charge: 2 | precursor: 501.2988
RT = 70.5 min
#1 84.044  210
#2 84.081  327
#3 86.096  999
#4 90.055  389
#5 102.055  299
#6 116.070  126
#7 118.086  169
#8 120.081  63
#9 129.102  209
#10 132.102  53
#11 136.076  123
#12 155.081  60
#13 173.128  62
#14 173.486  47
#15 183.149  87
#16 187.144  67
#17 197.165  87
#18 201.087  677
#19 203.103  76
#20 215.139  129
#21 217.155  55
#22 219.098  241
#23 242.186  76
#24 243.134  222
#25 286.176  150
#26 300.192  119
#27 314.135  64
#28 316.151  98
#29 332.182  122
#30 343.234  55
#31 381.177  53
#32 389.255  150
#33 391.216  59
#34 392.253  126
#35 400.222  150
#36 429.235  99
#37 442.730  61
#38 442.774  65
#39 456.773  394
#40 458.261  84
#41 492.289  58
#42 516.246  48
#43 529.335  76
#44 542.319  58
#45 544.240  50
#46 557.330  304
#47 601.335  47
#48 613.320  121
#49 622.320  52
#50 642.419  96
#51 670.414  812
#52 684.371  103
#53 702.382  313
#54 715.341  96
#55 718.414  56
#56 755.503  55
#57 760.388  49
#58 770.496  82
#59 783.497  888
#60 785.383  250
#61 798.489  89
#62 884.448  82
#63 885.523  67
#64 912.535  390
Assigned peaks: E-H2O immonium = 84.044, K-NH3 immonium = 84.081, L/I immonium = 86.096, y1 = 90.055, E immonium = 102.055, int(LT-CO) = 187.144, y2-H2O = 201.087, int(LT) = 215.139, y2 = 219.098, b2 = 242.186, int(LE) = 243.134, int(TDV) = 316.151, y3 = 332.182, b3 = 343.234, b7(2+) = 392.253, int(LTDV) = 429.235, b8(2+) = 456.773, b4 = 458.261, prec-H2O(2+) = 492.289, a5 = 529.335, b5 = 557.330, a6 = 642.419, b6 = 670.414, a7 = 755.503, b7 = 783.497, b8 = 912.535
Proposed peptides: {"KLTDVILEA": "very strong, 99%"}
Modifications: none | Molecular formula: C45H80N10O15 | Intensity explained: 67% | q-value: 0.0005
Likely co-fragmented peptide: KLFPDTPLA/2 at m/z 501.29, with y3 = 300.192, b3 = 389.255, b5 = 601.335, y6 = 613.320, b6 = 702.382, y7 = 760.388

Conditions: This sample is of Homo sapiens origin. Recorded for this sample: run type: fraction series; strain: SK-N-MC expressing HLA-A*02:01; material: cells; health: Ewing sarcoma; treatment: interferon gamma; dose: 100 IU/mL; time: 24 h; extract: HLA class I peptides (bb7.2 immunoprecipitation); fraction: 2. Which protease was used? None; the peptides were measured undigested. The fragmentation method was HCD, and the measurements were made on Orbitrap Fusion.